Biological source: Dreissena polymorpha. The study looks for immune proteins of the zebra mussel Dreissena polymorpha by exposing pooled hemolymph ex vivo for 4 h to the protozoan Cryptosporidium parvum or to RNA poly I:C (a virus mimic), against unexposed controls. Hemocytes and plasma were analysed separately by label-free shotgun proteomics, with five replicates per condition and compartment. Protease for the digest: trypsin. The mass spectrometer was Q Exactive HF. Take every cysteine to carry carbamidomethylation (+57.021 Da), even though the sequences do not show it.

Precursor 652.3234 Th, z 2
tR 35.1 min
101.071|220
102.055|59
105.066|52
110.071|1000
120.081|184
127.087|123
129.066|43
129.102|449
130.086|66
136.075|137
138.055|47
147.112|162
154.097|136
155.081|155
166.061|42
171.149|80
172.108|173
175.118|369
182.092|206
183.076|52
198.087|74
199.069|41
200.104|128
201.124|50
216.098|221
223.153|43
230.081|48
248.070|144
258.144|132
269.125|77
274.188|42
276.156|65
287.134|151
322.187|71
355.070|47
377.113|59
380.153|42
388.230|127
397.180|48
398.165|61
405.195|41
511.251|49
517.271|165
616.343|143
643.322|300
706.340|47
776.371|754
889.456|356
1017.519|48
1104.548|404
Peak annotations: 175.118 y1, 274.188 y2, 388.230 y3, 517.271 y4, 616.343 y5, 776.371 y6, 889.456 y7, 1017.519 y8, 1104.548 y9, 200.104 b2, 287.134 b3, 182.092 b2-H2O, 183.076 b2-NH3, 269.125 b3-H2O, 397.180 b4-H2O, 398.165 b4-NH3, 511.251 b5-NH3, 101.071 a1, 172.108 a2, 643.322 p-H2O^2+, 198.087 internal SQ-H2O, 216.098 internal SQ, 102.055 immonium E
Best candidate: QASQICVENVR
Confidence: almost certain
Formula: C52H90N18O19S
Precursor mass error: -2.1 ppm
Matched intensity: 55%
Backbone bonds with an ion: 9 of 10
Protein: Lysosomal Pro-X carboxypeptidase (DPMN_116222, A0A9D4KNF7)
Organism: Dreissena polymorpha
Neutral mass: 1302.632 Da